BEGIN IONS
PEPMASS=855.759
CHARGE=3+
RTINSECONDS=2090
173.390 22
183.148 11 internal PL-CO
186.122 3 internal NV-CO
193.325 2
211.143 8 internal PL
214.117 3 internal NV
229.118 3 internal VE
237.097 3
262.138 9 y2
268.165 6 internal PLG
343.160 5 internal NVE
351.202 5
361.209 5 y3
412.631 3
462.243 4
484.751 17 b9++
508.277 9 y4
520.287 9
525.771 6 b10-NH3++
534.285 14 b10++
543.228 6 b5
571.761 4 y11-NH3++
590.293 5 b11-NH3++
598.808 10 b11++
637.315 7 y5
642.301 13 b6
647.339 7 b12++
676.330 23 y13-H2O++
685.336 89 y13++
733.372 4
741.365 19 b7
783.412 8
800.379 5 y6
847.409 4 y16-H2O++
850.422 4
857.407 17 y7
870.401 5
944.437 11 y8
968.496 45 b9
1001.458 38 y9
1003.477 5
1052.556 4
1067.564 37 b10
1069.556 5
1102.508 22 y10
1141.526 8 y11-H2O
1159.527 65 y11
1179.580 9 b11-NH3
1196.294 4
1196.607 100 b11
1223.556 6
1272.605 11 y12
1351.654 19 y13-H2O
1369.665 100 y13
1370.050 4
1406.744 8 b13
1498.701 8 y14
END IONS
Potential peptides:
1. GQYGHVVINVEPLGTGSGYEFVDK - high
Molecular formula: C116H173N29O37
Calculated mass: 2564.2547 Da
Intensity explained: 89%
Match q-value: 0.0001
Taxon: Ferrimicrobium acidiphilum
Order not shown by the fragments: G1-H5, I8-N9, D23-K24

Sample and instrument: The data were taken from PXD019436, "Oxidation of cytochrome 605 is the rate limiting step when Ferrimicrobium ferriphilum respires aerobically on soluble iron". This sample is of Ferrimicrobium acidiphilum DSM 19497 origin. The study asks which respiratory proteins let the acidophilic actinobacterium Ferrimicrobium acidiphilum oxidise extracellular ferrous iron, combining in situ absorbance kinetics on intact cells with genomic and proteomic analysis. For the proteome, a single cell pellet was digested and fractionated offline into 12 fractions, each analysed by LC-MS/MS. Sample conditions: run type: fraction series; strain: DSM 19497; material: cells; fraction: basic reverse phase fraction 10. Digestion: trypsin. The measurements used Orbitrap Fusion as the mass spectrometer and HCD for fragmentation.